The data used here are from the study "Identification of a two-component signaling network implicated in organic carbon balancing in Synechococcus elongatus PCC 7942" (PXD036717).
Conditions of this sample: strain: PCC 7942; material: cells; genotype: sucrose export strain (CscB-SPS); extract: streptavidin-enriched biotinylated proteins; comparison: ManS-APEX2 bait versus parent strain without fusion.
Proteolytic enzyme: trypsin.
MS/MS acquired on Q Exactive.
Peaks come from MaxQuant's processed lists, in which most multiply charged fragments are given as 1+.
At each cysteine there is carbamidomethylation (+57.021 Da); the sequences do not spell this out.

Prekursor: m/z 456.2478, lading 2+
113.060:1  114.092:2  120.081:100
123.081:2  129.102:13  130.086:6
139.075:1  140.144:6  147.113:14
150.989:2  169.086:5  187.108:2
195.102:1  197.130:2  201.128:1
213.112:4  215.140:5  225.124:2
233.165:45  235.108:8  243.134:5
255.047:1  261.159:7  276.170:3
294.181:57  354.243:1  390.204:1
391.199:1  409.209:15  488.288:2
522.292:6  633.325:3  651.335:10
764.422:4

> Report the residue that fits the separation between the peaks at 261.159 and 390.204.
The gap comes to 129.045. The residue that fits is glutamate (E), residue mass 129.043.

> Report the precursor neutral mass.
910.481 Da, calculated as (m/z − 1.00728) × 2.

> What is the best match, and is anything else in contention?
FIELN[Deamidated]FK (confident)

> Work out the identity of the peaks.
{"120.081": "imm F", "129.102": "y1-H2O+", "130.086": "y1-NH3+", "147.113": "y1+", "215.140": "int. IE-CO", "225.124": "int. IE-H2O", "233.165": "a2+", "243.134": "int. IE", "261.159": "b2+", "276.170": "y2-H2O+", "294.181": "y2+", "390.204": "b3+", "391.199": "y3-H2O+", "409.209": "y3+", "522.292": "y4+", "633.325": "y5-H2O+", "651.335": "y5+", "764.422": "y6+"}

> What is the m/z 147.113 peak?
The peak at m/z 147.113 is the ion y1+, which here means the last residue (K), charge 1+.